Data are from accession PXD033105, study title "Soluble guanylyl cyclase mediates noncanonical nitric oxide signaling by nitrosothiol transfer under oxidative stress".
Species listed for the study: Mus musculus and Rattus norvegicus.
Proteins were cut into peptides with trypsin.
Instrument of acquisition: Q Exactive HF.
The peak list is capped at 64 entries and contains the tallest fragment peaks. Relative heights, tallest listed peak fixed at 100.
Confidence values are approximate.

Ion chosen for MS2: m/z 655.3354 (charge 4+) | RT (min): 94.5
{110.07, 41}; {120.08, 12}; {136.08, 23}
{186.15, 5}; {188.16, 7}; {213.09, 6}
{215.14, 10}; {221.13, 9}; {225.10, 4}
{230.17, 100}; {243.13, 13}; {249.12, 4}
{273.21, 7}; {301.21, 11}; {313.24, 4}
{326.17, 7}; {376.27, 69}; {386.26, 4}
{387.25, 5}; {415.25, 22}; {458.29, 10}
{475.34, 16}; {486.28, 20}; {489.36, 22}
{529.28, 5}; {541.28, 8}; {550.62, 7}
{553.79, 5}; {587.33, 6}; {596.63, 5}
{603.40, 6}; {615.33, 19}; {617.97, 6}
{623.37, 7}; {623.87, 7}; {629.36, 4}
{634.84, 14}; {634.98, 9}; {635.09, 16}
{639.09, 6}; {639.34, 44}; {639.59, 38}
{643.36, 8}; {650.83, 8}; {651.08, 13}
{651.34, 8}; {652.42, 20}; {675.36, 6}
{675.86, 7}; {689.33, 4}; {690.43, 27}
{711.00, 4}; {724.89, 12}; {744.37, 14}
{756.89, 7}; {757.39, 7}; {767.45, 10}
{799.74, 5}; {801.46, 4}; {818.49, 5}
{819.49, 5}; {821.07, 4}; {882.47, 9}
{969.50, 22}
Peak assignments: [(376.27, "y1 +K[TMT6plex]"), (489.36, "y2 +I"), (652.42, "y3 +Y"), (767.45, "y4 +D"), (882.47, "y5 +D"), (969.50, "y6 +S"), (553.79, "y7^2 +H"), (301.21, "b1 +[TMT6plex]-A"), (415.25, "b2 +N"), (486.28, "b3 +A"), (615.33, "b4 +E"), (744.37, "b5 +E"), (675.36, "b8^2 +M[Oxidation]TK[TMT6plex]"), (756.89, "b9^2 +Y"), (550.62, "b10^3 +H"), (617.97, "b12^3 +SD"), (273.21, "a1"), (387.25, "a2"), (458.29, "a3"), (587.33, "a4"), (639.34, "parent-CH4SO^4"), (650.83, "parent-H2O^4"), (651.08, "parent-NH3^4"), (225.10, "internal HS"), (110.07, "Imm-H"), (136.08, "Imm-Y"), (230.17, "cleaved tag"), (639.59, "parent-CH4SO^4 13C"), (651.34, "parent-NH3^4 13C"), (675.86, "b8^2 13C"), (757.39, "b9^2 13C")]
Proposed peptide: [TMT6plex]-ANAEEM[Oxidation]TK[TMT6plex]YHSDDYIK[TMT6plex]
Confidence: 99%
Next best: nothing close
Elemental formula: C106[13C]12H183N24[15N]3O37S; Theoretical neutral mass: 2617.3303 Da; Matched intensity: 69%; Bond coverage: 13 of 15; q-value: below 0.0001; Observed mass: 2617.312 Da; Residues whose order the peaks leave open: M6-K8